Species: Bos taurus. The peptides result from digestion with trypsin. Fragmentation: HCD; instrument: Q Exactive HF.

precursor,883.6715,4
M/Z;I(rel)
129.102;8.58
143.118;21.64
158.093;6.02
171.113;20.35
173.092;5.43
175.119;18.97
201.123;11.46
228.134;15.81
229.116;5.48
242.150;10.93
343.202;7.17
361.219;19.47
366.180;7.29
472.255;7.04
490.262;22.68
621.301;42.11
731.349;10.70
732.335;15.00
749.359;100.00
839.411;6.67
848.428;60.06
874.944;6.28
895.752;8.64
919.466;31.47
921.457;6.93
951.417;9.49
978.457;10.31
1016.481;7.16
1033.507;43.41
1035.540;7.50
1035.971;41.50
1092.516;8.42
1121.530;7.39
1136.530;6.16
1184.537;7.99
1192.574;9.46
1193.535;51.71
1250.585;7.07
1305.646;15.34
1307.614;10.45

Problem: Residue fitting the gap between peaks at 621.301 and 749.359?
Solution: Taking the difference yields 128.058, in agreement with glutamine (Q), residue mass 128.059.

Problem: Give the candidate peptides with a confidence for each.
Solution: {"GLATFC(cam)LDKDALKDEYDDLSDLNAVQMESVR": 0.99}

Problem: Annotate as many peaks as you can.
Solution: a2 (143.118), y1-NH3 (158.093), b2 (171.113), internal AT (173.092), y1 (175.119), internal LS (201.123), internal LN (228.134), internal LD (229.116), b3 (242.150), b4 (343.202), y3 (361.219), y6-H2O 2+ (366.180), b5-H2O (472.255), b5 (490.262), y5 (621.301), y6-H2O (731.349), y6-NH3 (732.335), y6 (749.359), b15 2+ (839.411), y7 (848.428), y8 (919.466), b17 2+ (978.457), y9-NH3 (1016.481), y9 (1033.507), b18 2+ (1035.971), b19 2+ (1092.516), b10 (1121.530), b21-H2O 2+ (1184.537), b11 (1192.574), b21 2+ (1193.535), b12 (1305.646)

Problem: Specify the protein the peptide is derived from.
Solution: Membrane-associated progesterone receptor component 1 (PGRMC2, F6QJJ8), residues 178 to 208.

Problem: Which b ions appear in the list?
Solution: b2, b3, b4, b5, b10, b11, b12, b15, b17, b18, b19 and b21.

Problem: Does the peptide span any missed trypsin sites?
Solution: Total missed: 2 (after K9 and K13).

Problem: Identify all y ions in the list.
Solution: y1, y3, y5, y6, y7, y8 and y9.